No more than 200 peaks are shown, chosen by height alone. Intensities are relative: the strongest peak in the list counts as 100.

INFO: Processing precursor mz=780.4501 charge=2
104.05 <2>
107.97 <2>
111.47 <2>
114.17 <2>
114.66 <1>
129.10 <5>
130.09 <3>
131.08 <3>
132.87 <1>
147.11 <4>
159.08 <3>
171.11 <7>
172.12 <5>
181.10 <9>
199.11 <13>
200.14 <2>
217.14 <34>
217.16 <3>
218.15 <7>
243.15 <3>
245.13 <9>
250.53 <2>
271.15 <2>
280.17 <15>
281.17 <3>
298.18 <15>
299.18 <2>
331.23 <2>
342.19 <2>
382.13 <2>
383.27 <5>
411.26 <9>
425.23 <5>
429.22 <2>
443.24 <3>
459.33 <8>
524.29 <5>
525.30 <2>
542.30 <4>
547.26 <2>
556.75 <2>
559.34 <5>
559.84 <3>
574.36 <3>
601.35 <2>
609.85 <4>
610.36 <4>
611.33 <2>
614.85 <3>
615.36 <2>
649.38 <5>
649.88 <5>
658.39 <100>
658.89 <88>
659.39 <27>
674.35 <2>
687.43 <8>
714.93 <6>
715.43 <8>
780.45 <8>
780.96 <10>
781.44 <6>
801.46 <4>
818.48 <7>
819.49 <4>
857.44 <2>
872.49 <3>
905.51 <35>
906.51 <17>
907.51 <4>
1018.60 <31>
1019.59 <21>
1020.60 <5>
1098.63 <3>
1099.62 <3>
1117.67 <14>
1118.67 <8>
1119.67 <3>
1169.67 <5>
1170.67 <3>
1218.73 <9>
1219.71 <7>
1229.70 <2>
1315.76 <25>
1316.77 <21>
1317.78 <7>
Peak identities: Imm-M (104.05), y1-H2O (129.10), y1-NH3 (130.09), y1 (147.11), int PT-CO (171.11), int PT-H2O (181.10), int PT (199.11), y2-H2O (200.14), a2 (217.14), y2 (218.15), b2 (245.13), int PTV-H2O (280.17), int PTV-H2O 13C (281.17), int PTV (298.18), int PTV 13C (299.18), y3 (331.23), b3 (342.19), int LPTV (411.26), b4-H2O (425.23), b4 (443.24), y4 (459.33), b5-H2O (524.29), b5-H2O 13C (525.30), b5 (542.30), y10^2+ (559.34), y10^2+ 13C (559.84), y5 (574.36), y11-NH3^2+ (601.35), y11^2+ (609.85), y12-H2O^2+ (649.38), y12^2+ (658.39), y12^2+ 13C (658.89), y12^2+ 13C2 (659.39), y6 (687.43), y13^2+ (714.93), y13^2+ 13C (715.43), precursor^2+ (780.45), precursor^2+ 13C (780.96), y7-NH3 (801.46), y7 (818.48), y7 13C (819.49), y8 (905.51), y9 (1018.60), y9 13C (1019.59), y9 13C2 (1020.60), y10 (1117.67), y10 13C (1118.67), y10 13C2 (1119.67), y11 (1218.73), y12 (1315.76), y12 13C (1316.77), y12 13C2 (1317.78)
Sequence: MLPTVISMLDKLAK (99%)
Modifications: none
Calculated monoisotopic mass: 1558.8827 Da
Intensity explained: 85%
Bond coverage: 13 of 13
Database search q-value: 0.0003
Source protein: Small ribosomal subunit protein bS20 (rpsT, F0RGD7)
Residues: 47-60
Taxon: Cellulophaga lytica
Measured neutral mass: 1558.886 Da
Specificity: one end was not made by the enzyme

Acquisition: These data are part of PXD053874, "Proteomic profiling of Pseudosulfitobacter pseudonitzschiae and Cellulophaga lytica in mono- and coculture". Species in the dataset: Cellulophaga lytica and Pseudosulfitobacter pseudonitzschiae. Proteolysis was carried out with trypsin. Mass spectrometer Orbitrap Exploris 480, fragmentation HCD.